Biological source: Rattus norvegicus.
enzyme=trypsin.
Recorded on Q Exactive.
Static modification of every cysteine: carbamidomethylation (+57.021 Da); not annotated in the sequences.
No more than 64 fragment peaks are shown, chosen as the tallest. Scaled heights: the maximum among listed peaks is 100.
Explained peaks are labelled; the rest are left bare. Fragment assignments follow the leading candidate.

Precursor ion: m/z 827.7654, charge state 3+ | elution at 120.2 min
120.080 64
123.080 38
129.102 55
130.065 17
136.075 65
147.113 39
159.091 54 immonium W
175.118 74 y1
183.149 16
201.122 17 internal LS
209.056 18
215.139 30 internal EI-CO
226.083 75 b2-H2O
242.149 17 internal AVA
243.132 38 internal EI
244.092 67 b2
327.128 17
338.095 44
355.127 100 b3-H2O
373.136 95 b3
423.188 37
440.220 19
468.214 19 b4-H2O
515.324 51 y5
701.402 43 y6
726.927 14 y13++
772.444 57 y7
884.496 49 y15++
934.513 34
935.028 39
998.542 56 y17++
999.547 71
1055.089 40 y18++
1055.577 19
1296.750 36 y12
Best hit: ENEIEVWERPLSNLAWAVAVR (99%)
Intensity explained: 61%; Backbone bonds with an ion: 10 of 20; Source protein: Alpha-galactosidase (Gla, A0ABK0LNX9); Taxon: Rattus norvegicus; Observed mass: 2480.274 Da